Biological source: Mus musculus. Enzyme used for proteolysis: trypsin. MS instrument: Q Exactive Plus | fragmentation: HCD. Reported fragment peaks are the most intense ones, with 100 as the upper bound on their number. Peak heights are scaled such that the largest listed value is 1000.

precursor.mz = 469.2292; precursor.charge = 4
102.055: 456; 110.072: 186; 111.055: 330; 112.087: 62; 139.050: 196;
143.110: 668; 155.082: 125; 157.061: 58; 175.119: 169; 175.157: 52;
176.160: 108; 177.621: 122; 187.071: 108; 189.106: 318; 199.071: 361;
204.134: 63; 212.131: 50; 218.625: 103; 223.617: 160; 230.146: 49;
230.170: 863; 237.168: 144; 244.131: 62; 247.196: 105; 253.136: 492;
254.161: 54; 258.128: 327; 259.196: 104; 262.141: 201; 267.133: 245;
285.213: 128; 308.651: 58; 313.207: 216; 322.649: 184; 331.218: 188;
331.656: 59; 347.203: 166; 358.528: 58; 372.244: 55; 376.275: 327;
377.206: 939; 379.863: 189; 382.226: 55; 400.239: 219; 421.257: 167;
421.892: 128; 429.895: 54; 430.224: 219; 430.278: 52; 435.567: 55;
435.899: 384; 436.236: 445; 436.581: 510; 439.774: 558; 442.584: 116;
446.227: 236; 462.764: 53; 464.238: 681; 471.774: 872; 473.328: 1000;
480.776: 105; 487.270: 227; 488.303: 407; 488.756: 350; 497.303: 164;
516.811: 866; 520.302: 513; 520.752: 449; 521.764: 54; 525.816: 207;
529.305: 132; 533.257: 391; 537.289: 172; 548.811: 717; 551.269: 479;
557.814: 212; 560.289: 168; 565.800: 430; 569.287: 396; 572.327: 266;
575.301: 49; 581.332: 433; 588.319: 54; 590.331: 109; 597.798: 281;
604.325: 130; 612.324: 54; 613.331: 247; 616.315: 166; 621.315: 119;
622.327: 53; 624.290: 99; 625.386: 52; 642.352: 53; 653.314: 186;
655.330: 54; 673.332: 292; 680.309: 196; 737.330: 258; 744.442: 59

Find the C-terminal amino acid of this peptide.
Lysine, symbol K.

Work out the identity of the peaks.
102.055 is imm(E); 112.087 is imm(R-NH3); 230.170 is cleaved tag; 237.168 is y2++; 376.275 is y1; 377.206 is b1; 379.863 is y7+++; 400.239 is b2-CH4SO; 446.227 is b2-H2O; 464.238 is b2; 471.774 is y6-H3PO4++; 473.328 is y2; 487.270 is b3-CH4SO; 520.302 is y7-H3PO4++; 533.257 is b3-H2O; 537.289 is y7-CH4SO++; 548.811 is y8-H3PO4++; 551.269 is b3; 565.800 is y8-CH4SO++; 569.287 is y7++; 597.798 is y8++; 613.331 is y9-H3PO4++; 616.315 is b4-CH4SO; 653.314 is y9-H2O++; 673.332 is b5-CH4SO; 680.309 is b4; 737.330 is b5

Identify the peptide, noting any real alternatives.
(tmt)-M(ox)SSEGPPRM(ox)S(ph)PK(tmt) (0.99)

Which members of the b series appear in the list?
b1, b2, b3, b4 and b5.

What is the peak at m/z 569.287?
The ion at m/z 569.287 is y7++, corresponding to the last 7 residues (PPRMSPK), charge 2+.